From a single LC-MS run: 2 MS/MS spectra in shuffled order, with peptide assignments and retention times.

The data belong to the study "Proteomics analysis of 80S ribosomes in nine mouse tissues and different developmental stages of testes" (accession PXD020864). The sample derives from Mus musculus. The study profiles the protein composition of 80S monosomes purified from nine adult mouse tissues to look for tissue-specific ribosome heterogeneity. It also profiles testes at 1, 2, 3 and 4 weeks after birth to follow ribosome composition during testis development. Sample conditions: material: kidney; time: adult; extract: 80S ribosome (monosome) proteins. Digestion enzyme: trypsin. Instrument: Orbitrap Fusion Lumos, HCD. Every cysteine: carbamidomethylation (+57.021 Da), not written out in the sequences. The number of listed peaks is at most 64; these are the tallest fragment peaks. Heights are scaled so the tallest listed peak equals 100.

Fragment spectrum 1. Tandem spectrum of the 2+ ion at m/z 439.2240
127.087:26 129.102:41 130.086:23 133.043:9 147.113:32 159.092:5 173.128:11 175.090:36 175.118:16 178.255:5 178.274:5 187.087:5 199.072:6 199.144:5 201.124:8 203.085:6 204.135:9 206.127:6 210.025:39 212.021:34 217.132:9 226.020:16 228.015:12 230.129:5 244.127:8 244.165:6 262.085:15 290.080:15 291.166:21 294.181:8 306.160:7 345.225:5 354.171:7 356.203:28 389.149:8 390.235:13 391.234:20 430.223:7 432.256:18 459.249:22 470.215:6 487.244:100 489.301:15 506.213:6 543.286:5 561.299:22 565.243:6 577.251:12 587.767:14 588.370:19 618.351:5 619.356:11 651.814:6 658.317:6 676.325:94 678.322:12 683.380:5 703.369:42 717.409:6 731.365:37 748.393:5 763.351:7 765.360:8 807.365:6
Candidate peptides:
1. CEVVVSGK | high, 99%
Peak labels: {"147.113": "y1 +K", "204.135": "y2 +G", "291.166": "y3 +S", "390.235": "y4 +V", "489.301": "y5 +V", "588.370": "y6 +V", "717.409": "y7 +E", "290.080": "b2 +CE", "389.149": "b3 +V", "129.102": "y1-H2O", "130.086": "y1-NH3", "133.043": "a1", "262.085": "a2", "430.223": "precursor-H2O++"}
tR = 14.0 min

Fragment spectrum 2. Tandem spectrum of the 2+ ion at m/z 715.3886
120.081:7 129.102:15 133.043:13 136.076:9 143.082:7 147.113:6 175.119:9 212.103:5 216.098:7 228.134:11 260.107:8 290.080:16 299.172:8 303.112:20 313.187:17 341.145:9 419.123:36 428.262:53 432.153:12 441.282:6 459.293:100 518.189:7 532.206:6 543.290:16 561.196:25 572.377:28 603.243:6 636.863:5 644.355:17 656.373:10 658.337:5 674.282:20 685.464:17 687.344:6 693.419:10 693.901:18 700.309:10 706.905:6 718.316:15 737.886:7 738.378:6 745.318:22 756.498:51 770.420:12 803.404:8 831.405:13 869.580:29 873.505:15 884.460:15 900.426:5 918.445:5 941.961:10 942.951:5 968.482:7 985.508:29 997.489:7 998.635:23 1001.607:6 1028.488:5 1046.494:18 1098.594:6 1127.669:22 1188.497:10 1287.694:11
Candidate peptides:
1. (+43.01)-VCEEIAIIPSKK | fairly high, 90%
Peak labels: {"147.113": "y1 +K", "459.293": "y4 +PSK", "572.377": "y5 +I", "685.464": "y6 +I", "756.498": "y7 +A", "869.580": "y8 +I", "998.635": "y9 +E", "1127.669": "y10 +E", "1287.694": "y11 +C", "644.355": "y11++", "143.082": "b1 +(+43.01)-V", "303.112": "b2 +C", "432.153": "b3 +E", "561.196": "b4 +E", "674.282": "b5 +I", "745.318": "b6 +A", "129.102": "y1-H2O", "441.282": "y4-H2O", "290.080": "internal-CE", "313.187": "internal-PSK", "419.123": "internal-CEE", "532.206": "internal-CEEI", "133.043": "imm. C(cam)"}
tR = 59.8 min